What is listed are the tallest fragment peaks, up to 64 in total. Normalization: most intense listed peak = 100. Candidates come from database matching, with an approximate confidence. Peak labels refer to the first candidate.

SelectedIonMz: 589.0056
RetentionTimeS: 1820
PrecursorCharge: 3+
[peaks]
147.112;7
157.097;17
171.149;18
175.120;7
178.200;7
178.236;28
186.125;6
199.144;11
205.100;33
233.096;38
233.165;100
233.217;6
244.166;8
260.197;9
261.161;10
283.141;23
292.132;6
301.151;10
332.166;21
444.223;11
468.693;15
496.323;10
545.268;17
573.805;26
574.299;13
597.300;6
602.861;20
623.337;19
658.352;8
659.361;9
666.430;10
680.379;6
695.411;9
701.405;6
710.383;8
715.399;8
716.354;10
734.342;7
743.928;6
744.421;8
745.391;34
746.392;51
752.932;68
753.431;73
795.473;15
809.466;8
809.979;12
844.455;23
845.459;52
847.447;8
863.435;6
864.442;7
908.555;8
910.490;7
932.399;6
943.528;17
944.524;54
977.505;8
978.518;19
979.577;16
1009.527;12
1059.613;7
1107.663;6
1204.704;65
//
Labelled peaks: 147.11 y1+, 260.20 y2+, 496.32 y4+, 666.43 y6+, 795.47 y7+, 908.56 y8+, 979.58 y9+, 1107.66 y10+, 1204.70 y11+, 602.86 y11++, 695.41 y13++, 752.93 y14++, 809.47 y15++, 261.16 b2+, 658.35 b6+, 743.93 y14-H2O++, 744.42 y14-NH3++, 233.17 a2+, 301.15 internal N[+0.9840]GK, 753.43 y14++ isotope
Suggested sequence: FIN[+0.9840]GKPQAIEAVHVIK (confidence 0.98)
PTMs: deamidation on N3 | Molecular formula: C82H133N21O22 | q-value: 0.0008 | Order not fixed by the main ion series: G4-K5, A11-V12, H13-V14

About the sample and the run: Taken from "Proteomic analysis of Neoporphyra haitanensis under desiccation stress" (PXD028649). Organism of origin: Pyropia haitanensis. The study asks how the intertidal red alga Neoporphyra haitanensis responds at the protein level to desiccation and rehydration cycling. Thalli were air-dried to set relative water contents and then rehydrated. These runs compare fully hydrated thalli with thalli dried to 5% relative water content, using label-free proteomics. Sample conditions: material: thalli; treatment: desiccation to 5% relative water content. Digestion enzyme: trypsin. Measured on Orbitrap Fusion Lumos (HCD).